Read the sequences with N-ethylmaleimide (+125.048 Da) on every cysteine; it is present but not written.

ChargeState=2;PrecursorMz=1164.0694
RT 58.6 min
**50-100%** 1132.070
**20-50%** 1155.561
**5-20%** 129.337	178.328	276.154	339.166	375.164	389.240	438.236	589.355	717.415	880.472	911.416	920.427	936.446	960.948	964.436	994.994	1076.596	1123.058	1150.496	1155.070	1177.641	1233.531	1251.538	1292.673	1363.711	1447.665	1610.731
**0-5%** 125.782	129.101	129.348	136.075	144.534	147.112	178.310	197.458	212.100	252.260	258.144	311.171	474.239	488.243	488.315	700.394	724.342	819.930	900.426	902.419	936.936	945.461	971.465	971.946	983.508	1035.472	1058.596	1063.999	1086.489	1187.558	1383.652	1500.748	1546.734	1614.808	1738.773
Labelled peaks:
129.101	y1-H2O
136.075	Y immonium
147.112	y1
258.144	y2-H2O
276.154	y2
311.171	a3
339.166	b3
389.240	y3
438.236	b4
488.315	y4
589.355	y5
700.394	y6-NH3
717.415	y6
724.342	b13++
880.472	y7
911.416	b16-H2O++
920.427	b16++
936.446	y16-H2O++
936.936	y16-NH3++
945.461	y16++
960.948	b17-H2O++
964.436	b8
971.465	b9-CH4SO
994.994	y17++
1035.472	b9
1058.596	y9-H2O
1076.596	y9
1132.070	prec-CH4SO++
1150.496	b10
1155.070	prec-H2O++
1155.561	prec-NH3++
1177.641	y10
1233.531	b11-H2O
1251.538	b11
1292.673	y11
1363.711	y12
1447.665	b13
1500.748	y13
1546.734	b14-CH4SO
1610.731	b14
1614.808	y14
1738.773	b15
Sequence: (pyro)-QNIVQM(ox)NHADTPVYQTVIEK [99%]
Formula: C101H159N27O34S | Mass error: -0.9 ppm | Explained intensity: 83% | Bonds covered: 15 of 19 | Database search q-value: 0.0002 | Order not fixed by the main ion series: Q1-I3, Q5-M6, P12-V13

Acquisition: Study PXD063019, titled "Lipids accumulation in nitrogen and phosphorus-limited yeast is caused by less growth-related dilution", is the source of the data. The study covers Yarrowia lipolytica and Rhodotorula toruloides. Conditions of this sample: strain: IFO0880; material: cells; method: label-free data-dependent acquisition, Orbitrap Fusion Lumos. The protease used was trypsin. Spectra were acquired by HCD fragmentation.